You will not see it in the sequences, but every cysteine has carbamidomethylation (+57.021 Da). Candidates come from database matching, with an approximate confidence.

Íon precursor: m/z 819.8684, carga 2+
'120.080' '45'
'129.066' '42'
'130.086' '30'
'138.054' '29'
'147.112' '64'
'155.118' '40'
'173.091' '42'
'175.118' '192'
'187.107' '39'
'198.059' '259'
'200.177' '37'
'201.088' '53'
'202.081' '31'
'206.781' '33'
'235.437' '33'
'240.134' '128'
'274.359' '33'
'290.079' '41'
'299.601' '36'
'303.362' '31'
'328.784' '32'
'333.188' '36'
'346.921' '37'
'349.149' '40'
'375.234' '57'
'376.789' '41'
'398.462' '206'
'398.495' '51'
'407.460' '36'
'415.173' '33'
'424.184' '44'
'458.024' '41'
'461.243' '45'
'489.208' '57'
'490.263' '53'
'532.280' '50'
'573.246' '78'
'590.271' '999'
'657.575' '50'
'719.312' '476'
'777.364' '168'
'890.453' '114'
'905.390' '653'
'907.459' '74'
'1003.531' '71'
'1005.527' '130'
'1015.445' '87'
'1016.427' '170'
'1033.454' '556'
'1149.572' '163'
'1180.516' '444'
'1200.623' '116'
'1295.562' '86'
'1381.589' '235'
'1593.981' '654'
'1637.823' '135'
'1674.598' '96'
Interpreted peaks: y1 = 175.12, y3 = 333.19, y5 = 590.27, y6 = 719.31, y7 = 905.39, y8 = 1033.45, y9 = 1180.52, y11 = 1381.59, y5-NH3 = 573.25, y8-H2O = 1015.45, y8-NH3 = 1016.43, b3-H2O = 240.13, VS internal = 187.11, SN internal = 202.08, SNF internal = 349.15, F immonium = 120.08
Shortlist: {"GTVSNFQWEPCGTR": "99%"}
Mods: only the fixed ones; Bonds covered: 8 of 13; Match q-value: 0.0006; Neutral mass: 1637.722 Da; Stretches of unproven order: G1-V3, S4-N5, P10-C11, G12-T13

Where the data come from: Origin (species): Schistosoma mansoni. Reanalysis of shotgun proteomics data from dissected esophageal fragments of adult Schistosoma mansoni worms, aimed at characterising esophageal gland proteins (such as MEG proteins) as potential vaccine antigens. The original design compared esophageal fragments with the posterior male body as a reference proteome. The sample: material: esophageal fragment of adult worm; time: adult, 45 days after mouse infection. The proteins had been digested by trypsin. For these measurements the instrument was Q Exactive HF.